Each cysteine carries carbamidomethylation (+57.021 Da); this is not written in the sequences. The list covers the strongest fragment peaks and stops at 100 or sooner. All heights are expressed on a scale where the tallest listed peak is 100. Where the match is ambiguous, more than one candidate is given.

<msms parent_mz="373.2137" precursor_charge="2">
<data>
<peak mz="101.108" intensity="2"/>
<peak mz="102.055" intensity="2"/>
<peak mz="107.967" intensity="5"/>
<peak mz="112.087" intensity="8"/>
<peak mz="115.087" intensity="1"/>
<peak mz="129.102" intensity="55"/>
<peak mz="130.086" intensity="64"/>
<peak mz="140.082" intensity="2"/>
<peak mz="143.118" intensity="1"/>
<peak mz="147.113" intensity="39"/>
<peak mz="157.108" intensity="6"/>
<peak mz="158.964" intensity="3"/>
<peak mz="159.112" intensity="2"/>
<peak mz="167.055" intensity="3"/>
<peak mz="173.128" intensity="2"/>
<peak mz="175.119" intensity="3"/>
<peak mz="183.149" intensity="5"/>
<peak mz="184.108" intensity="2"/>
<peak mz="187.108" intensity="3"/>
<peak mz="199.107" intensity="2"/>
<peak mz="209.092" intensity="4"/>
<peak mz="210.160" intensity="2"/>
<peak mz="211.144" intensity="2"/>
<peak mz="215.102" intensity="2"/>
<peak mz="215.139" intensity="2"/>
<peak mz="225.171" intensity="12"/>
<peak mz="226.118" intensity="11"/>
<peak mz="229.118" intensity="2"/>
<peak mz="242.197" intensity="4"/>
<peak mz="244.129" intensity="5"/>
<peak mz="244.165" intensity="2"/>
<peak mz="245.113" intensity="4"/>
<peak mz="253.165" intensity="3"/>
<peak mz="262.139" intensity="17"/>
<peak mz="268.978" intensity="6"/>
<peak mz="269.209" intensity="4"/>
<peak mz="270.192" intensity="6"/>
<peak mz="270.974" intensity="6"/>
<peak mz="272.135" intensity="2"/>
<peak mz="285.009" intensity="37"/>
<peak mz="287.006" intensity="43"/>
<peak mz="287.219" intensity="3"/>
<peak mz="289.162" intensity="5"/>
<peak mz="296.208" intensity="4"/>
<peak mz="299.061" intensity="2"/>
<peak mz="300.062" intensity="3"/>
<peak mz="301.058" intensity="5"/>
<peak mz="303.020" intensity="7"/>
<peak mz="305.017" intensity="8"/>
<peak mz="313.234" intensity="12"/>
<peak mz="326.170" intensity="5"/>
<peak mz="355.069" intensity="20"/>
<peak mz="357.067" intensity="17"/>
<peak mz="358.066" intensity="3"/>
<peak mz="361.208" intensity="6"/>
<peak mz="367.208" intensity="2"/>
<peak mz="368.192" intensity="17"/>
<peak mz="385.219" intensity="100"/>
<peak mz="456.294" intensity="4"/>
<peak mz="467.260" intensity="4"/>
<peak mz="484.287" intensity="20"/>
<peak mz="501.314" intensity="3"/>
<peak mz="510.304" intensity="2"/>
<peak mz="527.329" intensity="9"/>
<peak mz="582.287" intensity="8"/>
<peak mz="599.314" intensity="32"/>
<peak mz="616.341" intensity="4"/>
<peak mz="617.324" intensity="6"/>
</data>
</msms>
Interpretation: KNAAVDK
Reliability: probable, 90%
Close rivals: none found
Modifications: none
Chemical formula: C31H56N10O11
Monoisotopic mass: 744.4130 Da
Share of listed intensity explained: 58%
Protein match: Meiosis regulator and mRNA stability factor 1 (LOC134485113, A0A8I6GEW4)
Protein positions: 408-414
Organism: Rattus norvegicus
Termini: one end was not made by the enzyme
Interpreted peaks:
| m/z | ion |
|---|---|
| 147.11 | y1 |
| 262.14 | y2 |
| 361.21 | y3 |
| 617.32 | y6 |
| 385.22 | b4 |
| 484.29 | b5 |
| 599.31 | b6 |
| 129.10 | y1-H2O |
| 130.09 | y1-NH3 |
| 244.13 | y2-H2O |
| 245.11 | y2-NH3 |
| 226.12 | b2-NH3 |
| 367.21 | b4-H2O |
| 368.19 | b4-NH3 |
| 184.11 | b4-H2O²⁺ |
| 467.26 | b5-NH3 |
| 582.29 | b6-NH3 |
| 101.11 | a1 |
| 456.29 | a5 |
| 187.11 | internal VD-CO |
| 215.10 | internal VD |

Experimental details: Protein cleavage by trypsin.